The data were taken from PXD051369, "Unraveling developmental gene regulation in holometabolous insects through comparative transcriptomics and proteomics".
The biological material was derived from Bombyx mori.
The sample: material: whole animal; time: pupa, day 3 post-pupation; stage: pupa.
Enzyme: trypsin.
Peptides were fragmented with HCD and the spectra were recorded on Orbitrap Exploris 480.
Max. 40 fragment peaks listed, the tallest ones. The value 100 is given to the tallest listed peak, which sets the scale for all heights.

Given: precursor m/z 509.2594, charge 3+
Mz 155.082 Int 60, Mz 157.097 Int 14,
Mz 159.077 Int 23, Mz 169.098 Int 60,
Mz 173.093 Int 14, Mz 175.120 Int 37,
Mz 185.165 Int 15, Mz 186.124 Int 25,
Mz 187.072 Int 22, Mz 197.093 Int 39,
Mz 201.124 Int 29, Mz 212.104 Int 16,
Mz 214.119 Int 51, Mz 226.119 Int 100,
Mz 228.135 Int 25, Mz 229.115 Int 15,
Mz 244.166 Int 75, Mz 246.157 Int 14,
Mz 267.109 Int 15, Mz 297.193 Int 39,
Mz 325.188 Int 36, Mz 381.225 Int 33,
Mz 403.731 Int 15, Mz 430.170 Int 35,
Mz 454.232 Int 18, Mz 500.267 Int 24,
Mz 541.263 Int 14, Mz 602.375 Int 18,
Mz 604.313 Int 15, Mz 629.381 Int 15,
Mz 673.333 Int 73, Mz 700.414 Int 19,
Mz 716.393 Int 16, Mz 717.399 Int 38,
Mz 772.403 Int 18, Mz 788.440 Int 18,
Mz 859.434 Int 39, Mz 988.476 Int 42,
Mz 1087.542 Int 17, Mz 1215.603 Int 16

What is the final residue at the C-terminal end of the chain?
Lysine, written K.

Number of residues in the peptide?
The peptide has 14 residues.

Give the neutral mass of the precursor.
1524.756 Da, from (m/z − 1.00728) × 3.

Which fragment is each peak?
226.119: PGA internal, 244.166: y2, 673.333: y5, 214.119: b2, 988.476: y8, 859.434: y7, 197.093: b2-NH3, 325.188: PGAV internal, 430.170: YEH internal, 381.225: y3, 228.135: GAV internal, 186.124: a2, 454.232: PGAVE internal, 772.403: y6, 1087.542: y9, 1215.603: y11, 541.263: PGAVES internal

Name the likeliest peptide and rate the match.
VNPGAVESVYEHPK [0.99]

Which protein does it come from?
Lethal giant larvae homologue 2 domain-containing protein (A0A8R2R4Y7), residues 211 to 224 (other genes whose proteins hold it: 5).